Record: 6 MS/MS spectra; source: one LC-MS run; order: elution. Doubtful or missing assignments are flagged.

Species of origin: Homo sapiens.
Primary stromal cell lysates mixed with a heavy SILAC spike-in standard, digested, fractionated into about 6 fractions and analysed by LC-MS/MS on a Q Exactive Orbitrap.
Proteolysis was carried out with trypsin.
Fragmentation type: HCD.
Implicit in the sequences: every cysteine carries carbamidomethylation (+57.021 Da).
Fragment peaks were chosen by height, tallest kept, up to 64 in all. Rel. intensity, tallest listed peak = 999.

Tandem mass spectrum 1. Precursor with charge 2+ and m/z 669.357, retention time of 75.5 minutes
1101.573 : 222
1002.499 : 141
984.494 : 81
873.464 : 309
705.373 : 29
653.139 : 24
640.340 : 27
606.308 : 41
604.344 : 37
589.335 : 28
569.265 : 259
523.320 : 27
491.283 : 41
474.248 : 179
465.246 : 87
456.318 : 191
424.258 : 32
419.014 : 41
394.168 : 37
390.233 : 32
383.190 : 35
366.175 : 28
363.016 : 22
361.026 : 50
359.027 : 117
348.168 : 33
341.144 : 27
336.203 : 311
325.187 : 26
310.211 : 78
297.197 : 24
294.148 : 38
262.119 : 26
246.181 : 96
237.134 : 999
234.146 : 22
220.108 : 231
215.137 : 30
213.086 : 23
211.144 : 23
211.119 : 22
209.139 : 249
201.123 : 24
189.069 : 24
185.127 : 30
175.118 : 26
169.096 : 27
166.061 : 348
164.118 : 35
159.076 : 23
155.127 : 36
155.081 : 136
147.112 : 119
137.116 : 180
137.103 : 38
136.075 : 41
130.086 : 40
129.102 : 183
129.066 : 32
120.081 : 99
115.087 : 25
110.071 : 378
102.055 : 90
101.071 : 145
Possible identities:
1) VHVQ[+0.9840]PAVDTSGVK	confident
From protein: Filamin-C (FLNC, Q14315) | Neutral mass: 1336.699 Da | Residues whose order the peaks leave open: V1-H2, P5-A6, S10-G11
Marked peaks: y1 (147.112), y2 (246.181), y4 (390.233), y5 (491.283), y6 (606.308), y7 (705.373), y9 (873.464), y10 (1002.499), y11 (1101.573), b2 (237.134), b3 (336.203), b4 (465.246), y1-H2O (129.102), y1-NH3 (130.086), y5-NH3 (474.248), y10-H2O (984.494), a2 (209.139), internal-PA (169.096), internal-HVQ[+0.9840] (366.175), internal-PAVD (383.190), H immonium (110.071)

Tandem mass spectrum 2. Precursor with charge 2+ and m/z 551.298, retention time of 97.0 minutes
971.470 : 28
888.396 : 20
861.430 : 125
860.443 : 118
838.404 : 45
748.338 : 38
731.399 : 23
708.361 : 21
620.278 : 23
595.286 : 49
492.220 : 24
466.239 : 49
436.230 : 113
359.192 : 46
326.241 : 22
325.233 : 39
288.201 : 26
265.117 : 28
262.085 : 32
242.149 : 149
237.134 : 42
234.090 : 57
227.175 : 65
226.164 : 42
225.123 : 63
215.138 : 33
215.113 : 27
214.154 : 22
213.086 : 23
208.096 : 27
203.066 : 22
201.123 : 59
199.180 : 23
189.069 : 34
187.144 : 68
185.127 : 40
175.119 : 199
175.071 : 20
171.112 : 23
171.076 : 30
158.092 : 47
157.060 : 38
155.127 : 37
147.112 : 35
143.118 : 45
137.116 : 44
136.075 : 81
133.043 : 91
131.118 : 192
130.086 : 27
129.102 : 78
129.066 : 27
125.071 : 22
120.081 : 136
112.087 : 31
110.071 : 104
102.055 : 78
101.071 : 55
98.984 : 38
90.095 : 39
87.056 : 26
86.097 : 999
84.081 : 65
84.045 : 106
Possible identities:
1) LQQ[+0.9840]ENSILR	leaning
2) LQEQVTDLR	doubtful
More than one peptide fits the precursor and some of the fragments.
Neutral mass: 1100.581 Da
Marked peaks for the first candidate: y1 (175.119), y2 (288.201), y6 (731.399), y7 (860.443), b2 (242.149), y1-NH3 (158.092), y8-NH3 (971.470), b2-NH3 (225.123), a2 (214.154), E-H2O immonium (84.045), L/I immonium (86.097), N immonium (87.056), Q immonium (101.071), E immonium (102.055), R-NH3 immonium (112.087)

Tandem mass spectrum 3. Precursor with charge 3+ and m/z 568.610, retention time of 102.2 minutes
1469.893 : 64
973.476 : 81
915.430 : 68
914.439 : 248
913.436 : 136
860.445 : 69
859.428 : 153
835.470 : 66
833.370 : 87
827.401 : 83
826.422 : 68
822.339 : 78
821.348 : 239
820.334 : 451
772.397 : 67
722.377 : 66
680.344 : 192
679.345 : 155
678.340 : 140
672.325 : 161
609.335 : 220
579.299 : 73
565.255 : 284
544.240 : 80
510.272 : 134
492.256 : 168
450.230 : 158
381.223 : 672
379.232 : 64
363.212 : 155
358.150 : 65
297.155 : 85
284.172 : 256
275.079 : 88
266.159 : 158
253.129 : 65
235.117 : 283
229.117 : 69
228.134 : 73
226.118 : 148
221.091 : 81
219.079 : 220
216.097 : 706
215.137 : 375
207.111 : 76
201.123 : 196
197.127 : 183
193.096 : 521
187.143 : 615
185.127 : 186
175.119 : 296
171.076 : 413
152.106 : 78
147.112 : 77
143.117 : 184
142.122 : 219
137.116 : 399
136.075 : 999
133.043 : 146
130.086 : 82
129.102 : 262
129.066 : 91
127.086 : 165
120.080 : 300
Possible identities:
1) LTLNCQNSYVEPHK via the M+1 peak	tentative
2) LTLN[+0.9840]CQNSYVEPHK	doubtful
3) LTLNCQ[+0.9840]NSYVEPHK	doubtful
From protein: Maspardin (SPG21, Q9NZD8) | Neutral mass: 1702.808 Da (M+1 peak)
Marked peaks for the first candidate: y1 (147.112), y2 (284.172), y3 (381.223), y4 (510.272), y5 (609.335), y6 (772.397), y7 (859.428), y8 (973.476), b2 (215.137), y1-H2O (129.102), y1-NH3 (130.086), y2-H2O (266.159), y3-H2O (363.212), y4-H2O (492.256), b2-H2O (197.127), a2 (187.143), C(cam) immonium (133.043), Y immonium (136.075)

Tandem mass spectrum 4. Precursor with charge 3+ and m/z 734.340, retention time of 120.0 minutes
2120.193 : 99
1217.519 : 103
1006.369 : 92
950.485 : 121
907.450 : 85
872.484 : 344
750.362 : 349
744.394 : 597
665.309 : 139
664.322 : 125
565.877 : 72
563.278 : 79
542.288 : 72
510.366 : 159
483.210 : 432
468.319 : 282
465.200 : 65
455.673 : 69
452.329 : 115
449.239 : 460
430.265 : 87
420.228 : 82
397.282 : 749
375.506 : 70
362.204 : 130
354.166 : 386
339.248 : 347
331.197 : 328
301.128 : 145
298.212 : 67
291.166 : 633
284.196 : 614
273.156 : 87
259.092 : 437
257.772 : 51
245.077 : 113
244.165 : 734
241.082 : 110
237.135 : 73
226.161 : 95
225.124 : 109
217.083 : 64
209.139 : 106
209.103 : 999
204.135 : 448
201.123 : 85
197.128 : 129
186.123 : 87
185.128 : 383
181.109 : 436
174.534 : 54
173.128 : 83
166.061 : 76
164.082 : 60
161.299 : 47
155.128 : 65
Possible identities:
1) HAEQERDELADEITNSASGK via the M+1 peak	leaning
2) HAEQERDELADEITN[+0.9840]SASGK	doubtful
From protein: Myosin-10 (MYH10, P35580) | Neutral mass: 2199.998 Da (M+1 peak)
Marked peaks for the first candidate: y2 (204.135), y3 (291.166), y4 (362.204), y5 (449.239), y5^2 (225.124), y6 (563.278), y7 (664.322), b2 (209.103), y2-H2O (186.123), y3-H2O (273.156), a2 (181.109)

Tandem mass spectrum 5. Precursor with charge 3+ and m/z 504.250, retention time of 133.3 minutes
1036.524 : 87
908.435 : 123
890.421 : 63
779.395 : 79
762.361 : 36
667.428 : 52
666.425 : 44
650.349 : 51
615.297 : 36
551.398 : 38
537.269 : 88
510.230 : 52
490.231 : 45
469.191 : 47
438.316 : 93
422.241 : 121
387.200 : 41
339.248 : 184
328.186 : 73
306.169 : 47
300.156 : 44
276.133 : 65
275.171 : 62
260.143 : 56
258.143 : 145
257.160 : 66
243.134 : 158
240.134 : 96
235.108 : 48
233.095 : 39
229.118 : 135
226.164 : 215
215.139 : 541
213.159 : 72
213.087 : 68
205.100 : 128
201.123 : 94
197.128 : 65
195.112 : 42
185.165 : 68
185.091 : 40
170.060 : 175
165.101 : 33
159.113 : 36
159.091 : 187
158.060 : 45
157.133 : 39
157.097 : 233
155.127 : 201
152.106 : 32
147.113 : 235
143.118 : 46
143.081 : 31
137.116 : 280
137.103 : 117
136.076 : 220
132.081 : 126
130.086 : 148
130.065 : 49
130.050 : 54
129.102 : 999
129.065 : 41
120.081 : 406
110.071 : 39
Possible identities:
1) LQ[+0.9840]TMKEELDFQK	fairly confident
From protein: Prelamin-A/C (LMNA, P02545) | Neutral mass: 1509.728 Da | Residues whose order the peaks leave open: L1-Q2, T3-M4
Marked peaks: y1 (147.113), y2 (275.171), y3 (422.241), y4 (537.269), y5 (650.349), y6 (779.395), y7 (908.435), y8 (1036.524), b2 (243.134), y1-H2O (129.102), y1-NH3 (130.086), y2-H2O (257.160), y2-NH3 (258.143), y6-NH3 (762.361), y7-H2O (890.421), a2 (215.139), internal-Q[+0.9840]TMK (490.231), F immonium (120.081)

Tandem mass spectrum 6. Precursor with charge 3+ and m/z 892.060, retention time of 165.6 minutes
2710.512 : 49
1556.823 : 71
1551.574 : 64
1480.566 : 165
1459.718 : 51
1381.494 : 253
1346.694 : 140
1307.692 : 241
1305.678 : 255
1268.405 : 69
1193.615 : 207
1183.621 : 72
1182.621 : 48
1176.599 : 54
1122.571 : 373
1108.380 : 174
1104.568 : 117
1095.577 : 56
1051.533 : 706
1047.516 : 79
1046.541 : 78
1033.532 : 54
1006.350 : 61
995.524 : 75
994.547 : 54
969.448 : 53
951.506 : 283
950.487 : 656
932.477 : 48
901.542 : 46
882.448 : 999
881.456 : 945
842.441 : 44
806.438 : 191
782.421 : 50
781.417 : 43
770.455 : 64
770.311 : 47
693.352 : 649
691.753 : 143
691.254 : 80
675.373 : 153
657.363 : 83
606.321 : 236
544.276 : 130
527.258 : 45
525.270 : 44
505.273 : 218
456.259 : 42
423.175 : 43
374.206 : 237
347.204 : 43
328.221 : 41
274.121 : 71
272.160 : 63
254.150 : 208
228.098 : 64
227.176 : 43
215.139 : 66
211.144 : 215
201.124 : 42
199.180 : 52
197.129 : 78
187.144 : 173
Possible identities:
1) LCGDDHFCNFDVAATGSLSTGTATR via the M+1 peak	fairly confident
From protein: Sushi domain-containing protein 2 (SUSD2, Q9UGT4) | Neutral mass: 2673.158 Da (M+1 peak) | Residues whose order the peaks leave open: L1-C2, G3-D11, G16-S17, G21-T22, A23-R25
Marked peaks: y3 (347.204), y5 (505.273), y6 (606.321), y7 (693.352), y8 (806.438), y10 (950.487), y11 (1051.533), y12 (1122.571), y13 (1193.615), b2 (274.121), b11 (1381.494), b11^2 (691.254), b12 (1480.566), y10-H2O (932.477), y11-H2O (1033.532), y12-H2O (1104.568), y13-NH3 (1176.599), internal-SL (201.124), b11^2+i (691.753)